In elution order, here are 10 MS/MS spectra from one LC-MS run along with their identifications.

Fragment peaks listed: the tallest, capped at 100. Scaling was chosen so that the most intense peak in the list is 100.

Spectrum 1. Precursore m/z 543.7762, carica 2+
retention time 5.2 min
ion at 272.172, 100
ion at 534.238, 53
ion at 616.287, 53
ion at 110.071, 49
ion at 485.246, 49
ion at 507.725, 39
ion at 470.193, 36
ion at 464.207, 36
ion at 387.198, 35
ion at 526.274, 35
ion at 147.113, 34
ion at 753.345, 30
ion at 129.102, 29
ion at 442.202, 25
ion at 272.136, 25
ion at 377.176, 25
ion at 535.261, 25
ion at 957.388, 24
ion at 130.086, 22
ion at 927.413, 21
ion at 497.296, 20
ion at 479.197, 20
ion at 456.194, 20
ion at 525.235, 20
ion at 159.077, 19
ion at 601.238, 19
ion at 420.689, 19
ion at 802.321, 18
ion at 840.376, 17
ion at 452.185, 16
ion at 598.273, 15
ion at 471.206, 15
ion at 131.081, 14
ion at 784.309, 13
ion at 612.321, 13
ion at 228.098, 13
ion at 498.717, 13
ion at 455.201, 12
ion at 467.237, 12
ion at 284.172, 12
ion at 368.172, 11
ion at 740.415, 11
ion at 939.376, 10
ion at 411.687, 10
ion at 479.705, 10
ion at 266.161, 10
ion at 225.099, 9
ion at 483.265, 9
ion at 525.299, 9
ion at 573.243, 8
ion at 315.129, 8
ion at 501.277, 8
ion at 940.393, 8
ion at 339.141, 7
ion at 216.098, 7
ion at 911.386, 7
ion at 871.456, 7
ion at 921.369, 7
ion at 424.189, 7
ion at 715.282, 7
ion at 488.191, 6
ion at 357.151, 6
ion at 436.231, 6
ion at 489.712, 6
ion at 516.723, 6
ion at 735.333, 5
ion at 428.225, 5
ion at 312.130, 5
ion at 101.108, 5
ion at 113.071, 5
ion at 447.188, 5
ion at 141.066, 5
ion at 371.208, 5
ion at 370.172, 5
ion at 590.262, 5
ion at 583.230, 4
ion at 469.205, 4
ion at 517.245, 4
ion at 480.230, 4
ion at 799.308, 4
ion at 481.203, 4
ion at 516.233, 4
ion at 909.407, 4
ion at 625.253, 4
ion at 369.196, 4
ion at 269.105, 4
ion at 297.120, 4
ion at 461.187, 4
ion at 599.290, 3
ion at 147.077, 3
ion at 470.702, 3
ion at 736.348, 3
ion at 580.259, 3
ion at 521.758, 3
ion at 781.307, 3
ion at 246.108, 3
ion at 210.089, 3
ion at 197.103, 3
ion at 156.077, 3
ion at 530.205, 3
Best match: NTMKDHGRK
Match probability: 0.90
Peak labels: Imm-H = 110.071, y1 = 147.113, y1-H2O = 129.102, precursor-NH3 2+ = 535.261, y1-NH3 = 130.086, y4 = 497.296, y5 = 612.321, y6 = 740.415, b2 = 216.098, y7 = 871.456, y7 2+ = 436.231, Imm-K = 101.108, b5 = 590.262

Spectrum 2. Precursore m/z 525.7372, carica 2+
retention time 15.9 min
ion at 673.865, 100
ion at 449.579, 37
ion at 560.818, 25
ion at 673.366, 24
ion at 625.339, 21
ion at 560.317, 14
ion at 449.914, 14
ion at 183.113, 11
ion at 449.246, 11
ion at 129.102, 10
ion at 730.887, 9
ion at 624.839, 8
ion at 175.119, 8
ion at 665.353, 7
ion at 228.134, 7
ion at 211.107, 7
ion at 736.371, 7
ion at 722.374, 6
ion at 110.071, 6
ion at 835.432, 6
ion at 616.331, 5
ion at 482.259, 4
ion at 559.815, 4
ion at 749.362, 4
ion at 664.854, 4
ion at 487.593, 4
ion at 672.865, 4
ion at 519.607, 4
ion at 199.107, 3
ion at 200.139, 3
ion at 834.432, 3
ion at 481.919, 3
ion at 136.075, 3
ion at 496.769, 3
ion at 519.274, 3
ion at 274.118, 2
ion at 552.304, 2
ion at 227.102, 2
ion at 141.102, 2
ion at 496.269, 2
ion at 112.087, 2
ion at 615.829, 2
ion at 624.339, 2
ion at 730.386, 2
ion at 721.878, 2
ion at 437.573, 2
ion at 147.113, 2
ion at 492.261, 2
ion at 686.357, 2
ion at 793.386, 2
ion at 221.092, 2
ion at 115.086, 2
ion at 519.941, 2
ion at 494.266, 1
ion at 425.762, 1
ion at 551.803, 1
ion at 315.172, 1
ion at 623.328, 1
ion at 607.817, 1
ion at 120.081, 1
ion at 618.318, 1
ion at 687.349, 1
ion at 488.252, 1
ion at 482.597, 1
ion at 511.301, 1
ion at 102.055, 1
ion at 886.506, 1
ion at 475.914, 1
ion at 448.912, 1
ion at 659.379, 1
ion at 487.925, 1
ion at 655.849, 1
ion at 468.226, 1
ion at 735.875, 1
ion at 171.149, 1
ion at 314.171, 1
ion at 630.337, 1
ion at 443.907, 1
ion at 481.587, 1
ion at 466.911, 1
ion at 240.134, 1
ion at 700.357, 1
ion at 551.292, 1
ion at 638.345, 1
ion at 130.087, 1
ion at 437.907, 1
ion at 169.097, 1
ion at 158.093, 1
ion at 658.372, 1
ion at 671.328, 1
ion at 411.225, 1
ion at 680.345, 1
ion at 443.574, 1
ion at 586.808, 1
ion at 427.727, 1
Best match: DWMDREAK
Match probability: 0.90
Peak labels: y1-H2O = 129.102, y6 = 749.362, y2-H2O = 200.139, a2 = 274.118, Imm-R-NH3 = 112.087, y1 = 147.113, y5 = 618.318, Imm-E = 102.055, y7 2+ = 468.226, y1-NH3 = 130.087

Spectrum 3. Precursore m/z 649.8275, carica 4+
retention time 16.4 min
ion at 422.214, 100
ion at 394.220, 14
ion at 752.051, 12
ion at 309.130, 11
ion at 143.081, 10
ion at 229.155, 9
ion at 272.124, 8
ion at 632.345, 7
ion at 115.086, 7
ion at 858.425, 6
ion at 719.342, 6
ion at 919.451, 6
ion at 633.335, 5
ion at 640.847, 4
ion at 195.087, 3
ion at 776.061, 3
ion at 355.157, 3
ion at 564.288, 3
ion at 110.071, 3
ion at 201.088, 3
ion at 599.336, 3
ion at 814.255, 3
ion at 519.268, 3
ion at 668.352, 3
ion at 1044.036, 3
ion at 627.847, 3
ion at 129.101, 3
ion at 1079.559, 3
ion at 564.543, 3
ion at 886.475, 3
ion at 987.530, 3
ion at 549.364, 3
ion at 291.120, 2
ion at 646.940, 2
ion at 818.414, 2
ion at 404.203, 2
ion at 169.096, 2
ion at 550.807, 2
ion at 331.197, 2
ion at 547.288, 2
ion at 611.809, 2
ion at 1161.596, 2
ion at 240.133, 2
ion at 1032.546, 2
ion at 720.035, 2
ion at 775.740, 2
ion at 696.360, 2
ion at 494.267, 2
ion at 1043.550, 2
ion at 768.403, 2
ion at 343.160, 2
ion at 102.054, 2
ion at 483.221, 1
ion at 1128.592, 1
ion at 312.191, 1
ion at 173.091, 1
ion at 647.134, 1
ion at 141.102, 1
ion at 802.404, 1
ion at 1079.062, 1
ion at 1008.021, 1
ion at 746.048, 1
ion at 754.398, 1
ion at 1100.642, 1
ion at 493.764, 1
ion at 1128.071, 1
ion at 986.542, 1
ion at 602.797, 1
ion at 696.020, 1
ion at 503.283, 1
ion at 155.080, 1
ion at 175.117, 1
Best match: AAEAPAADQPKQEKEITVSPEQMK
Match probability: 0.99
Peak labels: y20 3+ = 752.051, b2 = 143.081, b3 = 272.124, a2 = 115.086, y6 = 719.342, y8 = 919.451, b7-H2O = 564.288, y19 2+ isotope = 1079.559, y15 2+ = 886.475, y7 = 818.414, y10 = 1161.596, y9 = 1032.546, y21 3+ = 775.740, y18 3+ isotope = 696.360, b4 = 343.160, Imm-E = 102.054, PAADQ internal = 483.221, y19 2+ = 1079.062, y17 2+ = 1008.021, y18 3+ = 696.020

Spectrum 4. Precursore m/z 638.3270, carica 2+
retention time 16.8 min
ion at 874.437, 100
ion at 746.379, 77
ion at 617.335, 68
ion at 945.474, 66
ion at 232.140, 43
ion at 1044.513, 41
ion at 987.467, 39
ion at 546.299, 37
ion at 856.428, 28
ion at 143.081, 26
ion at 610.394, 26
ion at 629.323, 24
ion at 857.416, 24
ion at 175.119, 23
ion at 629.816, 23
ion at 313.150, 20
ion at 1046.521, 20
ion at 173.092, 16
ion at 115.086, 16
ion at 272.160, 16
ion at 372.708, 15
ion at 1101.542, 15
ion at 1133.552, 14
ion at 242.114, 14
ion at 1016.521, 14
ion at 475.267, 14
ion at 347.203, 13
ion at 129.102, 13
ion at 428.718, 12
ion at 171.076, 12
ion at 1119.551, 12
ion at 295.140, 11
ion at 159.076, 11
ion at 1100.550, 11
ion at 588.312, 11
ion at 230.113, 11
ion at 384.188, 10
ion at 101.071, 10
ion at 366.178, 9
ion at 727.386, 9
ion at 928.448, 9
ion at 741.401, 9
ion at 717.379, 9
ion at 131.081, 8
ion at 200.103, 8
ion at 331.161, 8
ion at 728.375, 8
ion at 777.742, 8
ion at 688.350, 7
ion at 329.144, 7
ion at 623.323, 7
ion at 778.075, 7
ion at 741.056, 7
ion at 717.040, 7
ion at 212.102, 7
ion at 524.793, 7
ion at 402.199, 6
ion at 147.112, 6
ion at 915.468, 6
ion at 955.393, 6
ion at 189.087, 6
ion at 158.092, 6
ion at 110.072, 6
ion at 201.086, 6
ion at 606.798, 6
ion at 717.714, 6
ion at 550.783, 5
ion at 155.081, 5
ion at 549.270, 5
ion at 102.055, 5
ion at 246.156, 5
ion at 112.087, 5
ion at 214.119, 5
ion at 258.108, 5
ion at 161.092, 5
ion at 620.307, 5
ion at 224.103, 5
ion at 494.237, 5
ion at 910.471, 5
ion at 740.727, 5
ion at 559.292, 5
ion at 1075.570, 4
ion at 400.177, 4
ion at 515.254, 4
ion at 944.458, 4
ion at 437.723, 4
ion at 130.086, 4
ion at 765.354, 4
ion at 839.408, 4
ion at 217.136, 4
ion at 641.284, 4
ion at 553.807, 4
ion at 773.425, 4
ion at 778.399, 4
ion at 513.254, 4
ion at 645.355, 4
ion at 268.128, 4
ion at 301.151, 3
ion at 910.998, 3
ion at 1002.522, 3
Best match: SAIMERINEGR
Match probability: 0.99
Peak labels: y2 = 232.140, b9 = 1044.513, y8-NH3 = 987.467, y7-NH3 = 856.428, precursor-H2O 2+ = 629.323, y1 = 175.119, precursor-NH3 2+ = 629.816, b3 = 272.160, y6 2+ = 372.708, b10 = 1101.542, a9 = 1016.521, y7-NH3 2+ = 428.718, b2 = 159.076, y9-NH3 = 1100.550, y5 = 588.312, y6-NH3 = 727.386, a2 = 131.081, b6 = 688.350, b8 = 915.468, y1-NH3 = 158.092, y9-NH3 2+ = 550.783, Imm-E = 102.055, Imm-R-NH3 = 112.087, y8-NH3 2+ = 494.237, y9 2+ = 559.292

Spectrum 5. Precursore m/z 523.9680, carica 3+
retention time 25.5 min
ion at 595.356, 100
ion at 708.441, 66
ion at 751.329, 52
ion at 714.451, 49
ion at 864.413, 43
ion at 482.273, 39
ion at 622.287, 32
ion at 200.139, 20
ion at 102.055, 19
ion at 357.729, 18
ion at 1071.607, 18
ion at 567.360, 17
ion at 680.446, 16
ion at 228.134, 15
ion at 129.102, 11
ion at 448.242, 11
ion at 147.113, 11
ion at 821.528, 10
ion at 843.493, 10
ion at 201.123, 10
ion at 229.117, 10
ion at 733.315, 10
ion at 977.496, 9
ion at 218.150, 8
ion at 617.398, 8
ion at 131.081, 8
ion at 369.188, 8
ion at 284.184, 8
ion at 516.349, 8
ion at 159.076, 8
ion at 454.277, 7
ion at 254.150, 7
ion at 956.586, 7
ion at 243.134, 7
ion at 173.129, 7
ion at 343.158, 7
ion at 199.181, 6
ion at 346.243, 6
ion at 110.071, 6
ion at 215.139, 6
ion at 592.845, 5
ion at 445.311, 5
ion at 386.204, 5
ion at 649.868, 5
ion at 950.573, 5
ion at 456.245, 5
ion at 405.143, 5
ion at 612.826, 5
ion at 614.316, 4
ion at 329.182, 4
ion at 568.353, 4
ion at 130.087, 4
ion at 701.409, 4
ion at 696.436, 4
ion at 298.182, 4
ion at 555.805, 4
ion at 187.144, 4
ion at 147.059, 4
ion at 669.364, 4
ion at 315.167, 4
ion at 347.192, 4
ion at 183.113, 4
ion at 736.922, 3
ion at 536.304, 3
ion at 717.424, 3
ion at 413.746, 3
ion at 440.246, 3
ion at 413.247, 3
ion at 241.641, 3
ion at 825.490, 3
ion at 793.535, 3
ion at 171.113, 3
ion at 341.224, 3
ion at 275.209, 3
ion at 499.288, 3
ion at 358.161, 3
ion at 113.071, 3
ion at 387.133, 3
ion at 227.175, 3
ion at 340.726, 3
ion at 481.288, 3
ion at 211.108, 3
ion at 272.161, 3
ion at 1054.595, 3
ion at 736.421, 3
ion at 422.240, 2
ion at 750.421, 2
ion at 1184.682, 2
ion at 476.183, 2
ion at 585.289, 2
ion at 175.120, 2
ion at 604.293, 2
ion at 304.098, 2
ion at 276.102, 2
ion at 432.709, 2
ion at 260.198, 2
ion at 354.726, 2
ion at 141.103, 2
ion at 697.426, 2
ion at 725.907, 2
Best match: ASLNIDLEPTAVAKK
Match probability: 0.99
Peak labels: y7 = 714.451, Imm-E = 102.055, y7 2+ = 357.729, y10 = 1071.607, y1-H2O = 129.102, y1 = 147.113, y8 = 843.493, y6 = 617.398, a2 = 131.081, y5 = 516.349, b2 = 159.076, b3-H2O = 254.150, y9 = 956.586, y3 = 346.243, y11 2+ = 592.845, y4 = 445.311, b4 = 386.204, y12 2+ = 649.868, LNID internal = 456.245, b6 = 614.316, y1-NH3 = 130.087, y7-H2O = 696.436, SLN internal = 315.167, y10 2+ = 536.304, y8-H2O 2+ isotope = 413.746, y8-H2O 2+ = 413.247, y8-H2O = 825.490, y2 = 275.209, b5 = 499.288, DLE internal = 358.161, b3 = 272.161, y11 = 1184.682, y7-NH3 = 697.426

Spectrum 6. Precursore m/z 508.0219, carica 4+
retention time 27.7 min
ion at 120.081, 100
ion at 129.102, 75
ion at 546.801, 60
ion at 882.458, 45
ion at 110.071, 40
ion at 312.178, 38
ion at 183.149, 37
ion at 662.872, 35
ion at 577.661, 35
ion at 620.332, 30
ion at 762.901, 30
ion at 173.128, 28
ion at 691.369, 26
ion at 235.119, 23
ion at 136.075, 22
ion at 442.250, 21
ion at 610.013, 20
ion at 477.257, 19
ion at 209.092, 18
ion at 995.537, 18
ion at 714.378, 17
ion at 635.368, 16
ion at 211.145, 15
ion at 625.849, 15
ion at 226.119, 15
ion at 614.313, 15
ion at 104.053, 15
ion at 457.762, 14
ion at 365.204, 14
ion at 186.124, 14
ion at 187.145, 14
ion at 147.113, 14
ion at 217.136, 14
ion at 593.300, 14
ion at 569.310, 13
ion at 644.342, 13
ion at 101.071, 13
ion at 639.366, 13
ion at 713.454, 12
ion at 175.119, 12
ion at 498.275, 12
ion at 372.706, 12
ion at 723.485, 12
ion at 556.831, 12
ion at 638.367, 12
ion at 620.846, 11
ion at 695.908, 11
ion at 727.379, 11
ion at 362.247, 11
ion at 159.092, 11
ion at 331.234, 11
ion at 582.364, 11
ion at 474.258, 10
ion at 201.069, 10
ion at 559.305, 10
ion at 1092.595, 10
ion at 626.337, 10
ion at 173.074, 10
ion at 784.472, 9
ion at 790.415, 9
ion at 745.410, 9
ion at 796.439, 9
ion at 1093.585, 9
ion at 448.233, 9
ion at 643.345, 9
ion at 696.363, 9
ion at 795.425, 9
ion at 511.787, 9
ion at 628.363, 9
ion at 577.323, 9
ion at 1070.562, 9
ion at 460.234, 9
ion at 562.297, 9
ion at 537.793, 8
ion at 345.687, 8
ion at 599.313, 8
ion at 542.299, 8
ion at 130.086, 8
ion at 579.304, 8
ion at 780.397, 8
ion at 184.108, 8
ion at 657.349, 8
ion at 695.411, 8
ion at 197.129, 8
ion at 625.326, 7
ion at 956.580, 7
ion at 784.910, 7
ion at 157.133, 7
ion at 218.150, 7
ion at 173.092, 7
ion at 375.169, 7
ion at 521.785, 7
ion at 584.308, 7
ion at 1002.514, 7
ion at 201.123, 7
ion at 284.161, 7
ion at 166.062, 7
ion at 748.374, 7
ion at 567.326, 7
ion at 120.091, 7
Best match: VKEGQTFFPLSVEYKEK
Match probability: 0.99
Peak labels: Imm-F = 120.081, y1-H2O = 129.102, y9 2+ = 546.801, y7 = 882.458, y10 2+ = 620.332, Imm-Y = 136.075, y8 = 995.537, b2-NH3 = 211.145, y1 = 147.113, Imm-Q = 101.071, y8 2+ = 498.275, y9 = 1092.595, b7 = 790.415, b6 = 643.345, y5 = 696.363, y6 = 795.425, b8-H2O 2+ = 460.234, y9-H2O 2+ = 537.793, b5 = 542.299, y1-NH3 = 130.086, b6-H2O = 625.326, y4 2+ = 284.161

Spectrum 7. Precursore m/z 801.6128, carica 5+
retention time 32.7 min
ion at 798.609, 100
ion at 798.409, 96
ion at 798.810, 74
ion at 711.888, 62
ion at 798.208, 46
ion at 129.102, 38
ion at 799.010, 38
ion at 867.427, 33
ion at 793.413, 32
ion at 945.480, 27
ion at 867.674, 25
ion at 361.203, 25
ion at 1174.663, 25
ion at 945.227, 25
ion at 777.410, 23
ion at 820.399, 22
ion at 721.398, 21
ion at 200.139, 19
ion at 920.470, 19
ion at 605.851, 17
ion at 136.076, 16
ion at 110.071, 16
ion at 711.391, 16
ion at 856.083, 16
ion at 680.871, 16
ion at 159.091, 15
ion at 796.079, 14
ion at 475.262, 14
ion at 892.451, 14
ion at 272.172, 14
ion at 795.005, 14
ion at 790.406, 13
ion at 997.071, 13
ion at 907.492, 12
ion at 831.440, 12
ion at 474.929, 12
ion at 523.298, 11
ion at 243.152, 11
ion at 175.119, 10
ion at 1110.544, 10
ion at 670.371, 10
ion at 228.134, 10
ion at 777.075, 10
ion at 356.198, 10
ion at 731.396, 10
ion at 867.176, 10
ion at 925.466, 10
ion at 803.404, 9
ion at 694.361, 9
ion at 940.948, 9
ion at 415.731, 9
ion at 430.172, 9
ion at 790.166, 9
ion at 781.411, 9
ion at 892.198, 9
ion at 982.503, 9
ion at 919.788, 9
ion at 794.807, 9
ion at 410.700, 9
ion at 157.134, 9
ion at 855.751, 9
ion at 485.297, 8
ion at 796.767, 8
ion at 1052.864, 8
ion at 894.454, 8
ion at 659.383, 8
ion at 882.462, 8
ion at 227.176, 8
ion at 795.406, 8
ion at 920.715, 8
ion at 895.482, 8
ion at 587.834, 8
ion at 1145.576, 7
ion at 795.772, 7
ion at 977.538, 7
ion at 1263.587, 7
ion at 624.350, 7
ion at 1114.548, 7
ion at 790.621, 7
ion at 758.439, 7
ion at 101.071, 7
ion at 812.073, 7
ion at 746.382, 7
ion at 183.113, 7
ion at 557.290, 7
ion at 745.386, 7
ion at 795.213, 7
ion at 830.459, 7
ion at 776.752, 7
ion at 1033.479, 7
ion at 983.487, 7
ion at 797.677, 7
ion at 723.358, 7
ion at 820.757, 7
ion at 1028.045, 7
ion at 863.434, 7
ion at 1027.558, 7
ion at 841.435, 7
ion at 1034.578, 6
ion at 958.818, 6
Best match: QVVLVHGDPDAVEWMHHTLSAKMPDSTIVVPEPGRR
Match probability: 0.90
Peak labels: precursor-NH3 5+ 2nd isotope = 798.609, precursor-NH3 5+ isotope = 798.409, precursor-NH3 5+ 3rd isotope = 798.810, y13 2+ = 711.888, precursor-NH3 5+ = 798.208, y14 2+ = 777.410, a2 = 200.139, y11 2+ = 605.851, Imm-H = 110.071, y6 = 711.391, Imm-W = 159.091, y13 3+ isotope = 475.262, b8-NH3 = 831.440, y13 3+ = 474.929, y4 2+ = 243.152, y1 = 175.119, b2 = 228.134, y6 2+ = 356.198, y24 3+ = 925.466, y6-NH3 = 694.361, b8-H2O 2+ = 415.731, y4 = 485.297, y28 3+ = 1052.864, b6-NH3 = 659.383, y23 3+ = 882.462, b11-NH3 = 1114.548, a1 = 101.071, b11-H2O 2+ = 557.290, b8-H2O = 830.459, y21 3+ = 776.752, y19 2+ = 1027.558

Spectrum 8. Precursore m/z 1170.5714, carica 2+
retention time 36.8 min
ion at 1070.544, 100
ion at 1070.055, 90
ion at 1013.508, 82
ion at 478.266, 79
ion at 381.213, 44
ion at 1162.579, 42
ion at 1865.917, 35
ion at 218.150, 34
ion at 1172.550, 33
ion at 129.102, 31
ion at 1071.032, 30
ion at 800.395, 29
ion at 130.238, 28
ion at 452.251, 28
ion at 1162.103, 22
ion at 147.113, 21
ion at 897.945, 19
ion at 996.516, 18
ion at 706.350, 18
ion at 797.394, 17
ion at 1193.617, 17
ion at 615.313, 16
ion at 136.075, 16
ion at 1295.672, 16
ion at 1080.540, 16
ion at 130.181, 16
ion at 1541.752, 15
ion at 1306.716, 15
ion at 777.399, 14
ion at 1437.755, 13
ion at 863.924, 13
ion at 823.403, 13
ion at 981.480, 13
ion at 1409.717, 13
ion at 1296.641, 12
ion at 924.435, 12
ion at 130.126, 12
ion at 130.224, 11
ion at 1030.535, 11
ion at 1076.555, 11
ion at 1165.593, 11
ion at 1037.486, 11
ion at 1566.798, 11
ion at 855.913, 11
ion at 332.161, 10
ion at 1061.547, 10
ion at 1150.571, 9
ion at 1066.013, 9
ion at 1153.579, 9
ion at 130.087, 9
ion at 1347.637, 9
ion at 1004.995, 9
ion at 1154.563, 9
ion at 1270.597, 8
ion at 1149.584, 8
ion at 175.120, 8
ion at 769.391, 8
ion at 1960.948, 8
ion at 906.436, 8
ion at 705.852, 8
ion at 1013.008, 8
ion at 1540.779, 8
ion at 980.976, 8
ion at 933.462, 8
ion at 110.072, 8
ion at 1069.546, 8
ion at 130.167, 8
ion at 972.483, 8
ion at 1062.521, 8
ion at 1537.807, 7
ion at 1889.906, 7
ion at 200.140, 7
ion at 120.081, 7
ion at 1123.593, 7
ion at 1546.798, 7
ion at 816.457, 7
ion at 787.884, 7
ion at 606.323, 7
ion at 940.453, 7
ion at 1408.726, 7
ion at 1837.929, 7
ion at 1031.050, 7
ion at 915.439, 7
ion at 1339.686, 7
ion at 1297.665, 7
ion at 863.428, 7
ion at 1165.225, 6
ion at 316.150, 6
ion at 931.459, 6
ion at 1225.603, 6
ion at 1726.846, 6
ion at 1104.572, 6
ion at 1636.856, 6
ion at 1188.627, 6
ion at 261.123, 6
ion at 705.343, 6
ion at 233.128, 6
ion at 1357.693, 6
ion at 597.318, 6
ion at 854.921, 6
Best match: SDIPSNEQIRTALDNAYAYAK
Match probability: 0.90
Peak labels: y3 = 381.213, y2 = 218.150, y1-H2O = 129.102, y7 = 800.395, y4 = 452.251, y1 = 147.113, y5 = 615.313, Imm-Y = 136.075, b16 2+ isotope = 863.924, y1-NH3 = 130.087, y18 2+ = 1013.008, y19 2+ = 1069.546, y2-H2O = 200.140, b16 2+ = 863.428, b3 = 316.150
Looks chimeric with: LFESEVVEIGDQTVEIHGIAR (2+), giving y1 = 175.120, b6 = 705.343, b8 = 933.462, y12 = 1295.672, y15 = 1636.856

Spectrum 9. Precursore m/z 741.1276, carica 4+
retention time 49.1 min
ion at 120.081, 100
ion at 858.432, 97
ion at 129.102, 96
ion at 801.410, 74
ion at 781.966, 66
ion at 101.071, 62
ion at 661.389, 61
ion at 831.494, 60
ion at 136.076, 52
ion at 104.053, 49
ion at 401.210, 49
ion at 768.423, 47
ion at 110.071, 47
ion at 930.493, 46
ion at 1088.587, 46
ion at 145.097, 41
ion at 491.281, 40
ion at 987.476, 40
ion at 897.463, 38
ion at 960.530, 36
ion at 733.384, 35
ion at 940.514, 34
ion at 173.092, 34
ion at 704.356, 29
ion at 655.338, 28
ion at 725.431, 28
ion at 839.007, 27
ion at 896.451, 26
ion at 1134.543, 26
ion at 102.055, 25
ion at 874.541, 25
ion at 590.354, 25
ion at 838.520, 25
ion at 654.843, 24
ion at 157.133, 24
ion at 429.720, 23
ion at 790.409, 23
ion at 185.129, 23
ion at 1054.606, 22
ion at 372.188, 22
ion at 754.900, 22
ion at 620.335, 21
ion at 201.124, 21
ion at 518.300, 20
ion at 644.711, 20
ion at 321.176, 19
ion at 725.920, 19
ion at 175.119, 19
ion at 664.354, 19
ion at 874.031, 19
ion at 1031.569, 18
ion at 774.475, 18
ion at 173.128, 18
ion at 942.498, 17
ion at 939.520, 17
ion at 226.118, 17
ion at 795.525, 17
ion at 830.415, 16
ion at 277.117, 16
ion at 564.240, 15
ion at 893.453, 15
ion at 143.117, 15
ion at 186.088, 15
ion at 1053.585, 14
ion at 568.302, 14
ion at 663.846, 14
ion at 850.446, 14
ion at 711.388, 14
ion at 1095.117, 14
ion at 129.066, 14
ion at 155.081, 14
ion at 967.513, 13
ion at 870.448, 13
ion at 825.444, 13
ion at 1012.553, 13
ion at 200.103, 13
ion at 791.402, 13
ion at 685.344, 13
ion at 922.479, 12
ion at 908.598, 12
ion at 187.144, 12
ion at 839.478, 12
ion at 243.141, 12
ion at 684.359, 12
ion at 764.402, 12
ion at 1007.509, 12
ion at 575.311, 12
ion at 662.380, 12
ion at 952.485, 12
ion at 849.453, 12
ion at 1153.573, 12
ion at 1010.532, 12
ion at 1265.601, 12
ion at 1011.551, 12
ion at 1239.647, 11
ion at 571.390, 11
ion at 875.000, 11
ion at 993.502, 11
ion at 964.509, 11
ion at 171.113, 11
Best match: ALIEQADKALGESLSAVMFEGPGEELTR
Match probability: 0.90
Peak labels: Imm-F = 120.081, y8 = 858.432, y7 = 801.410, Imm-Q = 101.071, Imm-M = 104.053, y7 2+ = 401.210, y9 = 987.476, b9 = 940.514, y6 = 704.356, b13-NH3 2+ = 655.338, y10 = 1134.543, Imm-E = 102.055, b13-H2O 2+ = 654.843, a2 = 157.133, y8 2+ = 429.720, b16-H2O 2+ = 790.409, b2 = 185.129, b15-H2O 2+ = 754.900, b12 2+ = 620.335, y4 = 518.300, y1 = 175.119, b10 = 1053.585, b13 2+ = 663.846, b14-H2O 2+ = 711.388, y11 = 1265.601, b12 = 1239.647

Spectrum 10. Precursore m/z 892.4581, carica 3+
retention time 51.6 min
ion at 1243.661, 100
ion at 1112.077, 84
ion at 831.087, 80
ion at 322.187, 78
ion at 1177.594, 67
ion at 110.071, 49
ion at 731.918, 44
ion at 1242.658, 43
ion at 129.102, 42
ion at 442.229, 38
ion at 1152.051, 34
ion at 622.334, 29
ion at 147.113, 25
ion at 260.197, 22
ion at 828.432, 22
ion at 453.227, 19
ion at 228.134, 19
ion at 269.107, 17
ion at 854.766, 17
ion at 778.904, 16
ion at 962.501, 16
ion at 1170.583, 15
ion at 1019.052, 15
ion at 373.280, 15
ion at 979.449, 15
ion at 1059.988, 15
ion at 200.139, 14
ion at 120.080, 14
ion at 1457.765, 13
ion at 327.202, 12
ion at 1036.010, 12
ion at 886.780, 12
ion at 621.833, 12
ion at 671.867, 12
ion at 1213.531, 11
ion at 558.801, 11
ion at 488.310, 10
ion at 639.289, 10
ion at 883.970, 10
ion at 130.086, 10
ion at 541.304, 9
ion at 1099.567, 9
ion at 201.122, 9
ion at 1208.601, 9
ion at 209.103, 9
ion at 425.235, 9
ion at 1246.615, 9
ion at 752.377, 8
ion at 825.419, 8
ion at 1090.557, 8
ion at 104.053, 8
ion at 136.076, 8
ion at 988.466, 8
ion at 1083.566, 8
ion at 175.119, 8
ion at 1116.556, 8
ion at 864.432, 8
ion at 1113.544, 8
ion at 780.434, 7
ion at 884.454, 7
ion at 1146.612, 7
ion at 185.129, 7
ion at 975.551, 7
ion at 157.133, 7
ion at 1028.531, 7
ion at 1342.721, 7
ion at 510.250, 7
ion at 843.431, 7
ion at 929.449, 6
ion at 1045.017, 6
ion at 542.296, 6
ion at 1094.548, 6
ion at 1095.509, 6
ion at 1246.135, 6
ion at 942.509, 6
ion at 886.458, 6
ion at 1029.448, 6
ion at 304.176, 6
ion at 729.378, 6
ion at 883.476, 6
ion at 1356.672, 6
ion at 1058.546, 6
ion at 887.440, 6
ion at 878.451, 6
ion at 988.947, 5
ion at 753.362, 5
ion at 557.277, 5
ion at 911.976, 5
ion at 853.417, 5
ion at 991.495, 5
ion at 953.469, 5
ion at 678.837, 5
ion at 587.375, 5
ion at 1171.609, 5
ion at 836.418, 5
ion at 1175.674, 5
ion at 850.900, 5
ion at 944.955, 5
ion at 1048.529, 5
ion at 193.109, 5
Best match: IAHMGELTMNDMRSITSSIVDILK
Match probability: 0.99
Peak labels: y20 2+ = 1112.077, y22 3+ = 831.087, b3 = 322.187, y21 2+ = 1177.594, Imm-H = 110.071, y13 2+ = 731.918, y1-H2O = 129.102, b21 2+ = 1152.051, y1 = 147.113, y2 = 260.197, b4 = 453.227, HM internal = 269.107, y23 3+ = 854.766, y17 2+ = 962.501, y18 2+ = 1019.052, y3 = 373.280, b18-H2O 2+ = 979.449, b19-H2O 2+ = 1036.010, precursor-NH3 3+ = 886.780, b11 = 1213.531, y4 = 488.310, b6 = 639.289, y1-NH3 = 130.086, SI internal = 201.122, b22 2+ = 1208.601, AH internal = 209.103, a4 = 425.235, b7 = 752.377, Imm-M = 104.053, b18 2+ = 988.466, y19 2+ = 1083.566, y14-H2O 2+ = 780.434, b2 = 185.129, a2 = 157.133, b5 = 510.250, b19 2+ = 1045.017, b20 2+ = 1094.548, y22 2+ = 1246.135, precursor-H2O 3+ = 886.458, b3-H2O = 304.176, y16 2+ = 911.976, b8 = 853.417, y5 = 587.375, y11 = 1175.674, b15 2+ = 850.900, b17 2+ = 944.955

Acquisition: The sample analysed here came from Akkermansia muciniphila ATCC BAA-835. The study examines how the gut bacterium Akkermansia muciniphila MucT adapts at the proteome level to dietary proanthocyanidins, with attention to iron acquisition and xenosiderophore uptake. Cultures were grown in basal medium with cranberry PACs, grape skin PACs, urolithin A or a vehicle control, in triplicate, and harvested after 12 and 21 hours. Sample details: strain: MucT (ATCC BAA-835); material: cells; medium: basal medium; treatment: vehicle control; time: 21 h. Protein digestion was performed with trypsin. How were the spectra acquired? On Orbitrap Exploris 480, using HCD.